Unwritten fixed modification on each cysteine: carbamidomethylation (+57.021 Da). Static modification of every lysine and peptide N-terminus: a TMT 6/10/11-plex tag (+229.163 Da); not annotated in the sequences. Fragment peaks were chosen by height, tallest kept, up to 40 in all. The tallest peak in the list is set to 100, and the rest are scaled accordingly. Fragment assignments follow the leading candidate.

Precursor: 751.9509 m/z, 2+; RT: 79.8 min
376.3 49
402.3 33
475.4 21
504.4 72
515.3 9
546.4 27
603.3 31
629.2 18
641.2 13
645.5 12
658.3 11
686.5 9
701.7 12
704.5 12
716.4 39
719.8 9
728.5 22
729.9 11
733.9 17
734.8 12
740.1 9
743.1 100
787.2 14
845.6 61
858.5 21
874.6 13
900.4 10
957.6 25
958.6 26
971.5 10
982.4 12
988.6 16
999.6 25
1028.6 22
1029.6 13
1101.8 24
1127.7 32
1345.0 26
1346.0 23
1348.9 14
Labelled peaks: 376.3: y1 +K, 475.4: y2 +V, 546.4: y3 +A, 645.5: y4 +V, 716.4: y5 +A, 874.6: y7 +GT, 988.6: y8 +N, 1101.8: y9 +L, 402.3: b2 +GD, 515.3: b3 +L, 629.2: b4 +N, 686.5: b5 +G, 858.5: b7 +TA, 957.6: b8 +V, 1028.6: b9 +A, 1127.7: b10 +V, 743.1: parent-H2O 2+, 1029.6: b9 M+1
ID: GDLNGTAVAVK (99%)
Modifications: only the fixed ones; Intensity explained: 52%; Bond coverage: 9 of 10; Precursor neutral mass: 1501.887 Da; Residues the ladder does not order: G1-D2

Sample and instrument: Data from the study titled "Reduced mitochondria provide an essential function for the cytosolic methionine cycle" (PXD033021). The material is from Paratrimastix pyriformis. Proteolysis: trypsin. Instrument: Orbitrap Fusion (fragmentation by CID). Low-resolution MS/MS; allow 0.5 m/z on fragment masses.